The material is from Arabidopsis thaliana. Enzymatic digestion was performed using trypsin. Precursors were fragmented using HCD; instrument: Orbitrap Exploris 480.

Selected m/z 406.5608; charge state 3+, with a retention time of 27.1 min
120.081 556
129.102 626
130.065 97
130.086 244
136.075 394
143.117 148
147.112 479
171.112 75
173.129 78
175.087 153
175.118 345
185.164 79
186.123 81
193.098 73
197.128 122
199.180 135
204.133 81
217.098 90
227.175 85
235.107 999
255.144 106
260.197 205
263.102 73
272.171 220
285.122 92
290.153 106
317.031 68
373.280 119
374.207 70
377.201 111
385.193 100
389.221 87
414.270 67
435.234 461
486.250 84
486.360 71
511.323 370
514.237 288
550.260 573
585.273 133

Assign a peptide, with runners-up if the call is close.
NRNEAM(ox)LLLK 0.99

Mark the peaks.
129.102: y1-H2O
130.086: y1-NH3
147.112: y1
193.098: b3++
260.197: y2
373.280: y3
374.207: internal M(ox)LL
385.193: b3
486.360: y4
514.237: b4
585.273: b5

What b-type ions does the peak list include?
b3, b4 and b5.

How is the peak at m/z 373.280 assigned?
Identity of m/z 373.280: y3 - the last 3 residues (LLK), charge 1+.

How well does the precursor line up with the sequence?
Using the theoretical m/z of 406.5605, one obtains an error of +0.6 ppm.

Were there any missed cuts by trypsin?
The missed-cleavage count is 1, with no cut after R2.